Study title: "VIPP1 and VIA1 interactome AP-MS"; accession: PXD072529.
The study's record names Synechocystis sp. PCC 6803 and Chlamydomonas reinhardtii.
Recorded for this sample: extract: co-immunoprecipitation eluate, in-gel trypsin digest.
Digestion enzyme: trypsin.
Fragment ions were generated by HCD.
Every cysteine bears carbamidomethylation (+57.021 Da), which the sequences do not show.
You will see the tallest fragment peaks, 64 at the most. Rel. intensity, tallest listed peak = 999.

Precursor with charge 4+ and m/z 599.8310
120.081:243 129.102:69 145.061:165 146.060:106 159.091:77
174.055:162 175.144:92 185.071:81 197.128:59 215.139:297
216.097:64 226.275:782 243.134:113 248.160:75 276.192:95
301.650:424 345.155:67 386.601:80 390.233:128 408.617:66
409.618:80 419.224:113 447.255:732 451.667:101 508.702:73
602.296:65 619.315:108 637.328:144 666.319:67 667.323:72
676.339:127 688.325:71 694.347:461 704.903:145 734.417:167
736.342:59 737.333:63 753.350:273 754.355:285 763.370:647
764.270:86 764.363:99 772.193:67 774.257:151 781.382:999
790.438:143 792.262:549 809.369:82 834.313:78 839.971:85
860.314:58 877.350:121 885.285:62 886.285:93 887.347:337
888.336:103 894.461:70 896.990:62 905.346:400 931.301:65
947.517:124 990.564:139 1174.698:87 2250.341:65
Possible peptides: {"EIIFTNVGNPHALGAKPLTFTR": 0.90}
Mods: none
Mass error: -2.6 ppm
Share of listed intensity explained: 14%
Bond coverage: 9 of 21
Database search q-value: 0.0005
Measured neutral mass: 2395.295 Da
Stretches of unproven order: E1-I2, I3-F4, G8-N9, P10-H11, A12-L13, G14-K16, P17-R22
Matched peaks: 120.081 = imm(F); 215.139 = a2; 243.134 = b2; 704.903 = y13^2; 734.417 = y6; 790.438 = y15^2; 839.971 = y16^2; 896.990 = y17^2; 947.517 = y18^2; 990.564 = y9; 1174.698 = y11